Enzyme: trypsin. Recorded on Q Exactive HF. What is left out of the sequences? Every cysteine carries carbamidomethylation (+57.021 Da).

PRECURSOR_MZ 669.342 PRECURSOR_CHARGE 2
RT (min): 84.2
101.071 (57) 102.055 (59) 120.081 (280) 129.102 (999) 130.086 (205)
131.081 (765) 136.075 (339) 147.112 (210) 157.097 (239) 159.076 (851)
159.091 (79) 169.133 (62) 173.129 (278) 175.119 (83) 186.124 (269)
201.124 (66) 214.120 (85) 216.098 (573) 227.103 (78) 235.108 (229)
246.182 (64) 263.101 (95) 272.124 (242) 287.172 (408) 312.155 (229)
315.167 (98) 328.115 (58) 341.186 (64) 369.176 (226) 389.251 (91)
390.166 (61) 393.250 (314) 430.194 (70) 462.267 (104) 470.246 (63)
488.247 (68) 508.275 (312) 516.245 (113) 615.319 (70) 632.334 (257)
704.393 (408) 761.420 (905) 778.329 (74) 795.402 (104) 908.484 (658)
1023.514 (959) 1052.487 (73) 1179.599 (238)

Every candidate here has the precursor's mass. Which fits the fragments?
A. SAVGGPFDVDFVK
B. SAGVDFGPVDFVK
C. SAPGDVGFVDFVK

B, SAGVDFGPVDFVK. Count of matched b and y ions: 8 for A, 13 for B and 6 for C.

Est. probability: 0.99
Ion assignments: 120.081 F immonium | 129.102 y1-H2O | 130.086 y1-NH3 | 131.081 a2 | 147.112 y1 | 157.097 int GV | 159.076 b2 | 216.098 b3 | 235.108 int DF-CO | 246.182 y2 | 263.101 int DF | 272.124 int GVD | 287.172 a4 | 312.155 int PVD | 315.167 b4 | 369.176 int GPVD | 393.250 y3 | 430.194 b5 | 508.275 y4 | 704.393 y6 | 761.420 y7 | 908.484 y8 | 1023.514 y9 | 1179.599 y11